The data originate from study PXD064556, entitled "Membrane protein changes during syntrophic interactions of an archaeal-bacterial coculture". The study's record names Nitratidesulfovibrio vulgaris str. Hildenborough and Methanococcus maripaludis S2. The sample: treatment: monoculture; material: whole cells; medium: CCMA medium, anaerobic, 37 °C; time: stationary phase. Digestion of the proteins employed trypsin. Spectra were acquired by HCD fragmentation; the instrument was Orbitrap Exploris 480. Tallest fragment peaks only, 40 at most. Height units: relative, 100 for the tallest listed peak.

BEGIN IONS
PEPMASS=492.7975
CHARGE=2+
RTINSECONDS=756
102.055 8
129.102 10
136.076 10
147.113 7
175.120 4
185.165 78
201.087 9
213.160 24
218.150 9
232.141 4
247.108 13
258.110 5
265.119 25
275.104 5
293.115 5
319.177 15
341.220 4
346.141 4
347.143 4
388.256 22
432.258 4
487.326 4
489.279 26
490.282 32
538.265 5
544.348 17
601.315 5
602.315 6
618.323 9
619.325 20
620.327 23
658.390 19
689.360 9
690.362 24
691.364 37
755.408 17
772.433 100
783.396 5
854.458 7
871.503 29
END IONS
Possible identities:
1) IVNNGVGIAK, 99%
Modified residues: none
Mass error: +4.1 ppm
Cleavages seen: 8 of 9
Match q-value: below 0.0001
Observed mass: 983.580 Da
Order taken from the database: G7-I8
Fragment assignments: 147.11 y1, 218.15 y2, 388.26 y4, 487.33 y5, 544.35 y6, 658.39 y7, 772.43 y8, 871.50 y9, 213.16 b2, 129.10 y1-H2O, 755.41 y8-NH3, 185.17 a2, 341.22 internal VGIA
Further peaks fit a co-eluting peptide: EYAEGISGR, charge 2, m/z 491.24; its peaks: 175.12 y1, 232.14 y2, 293.12 b2, 432.26 y4, 489.28 y5, 618.32 y6, 689.36 y7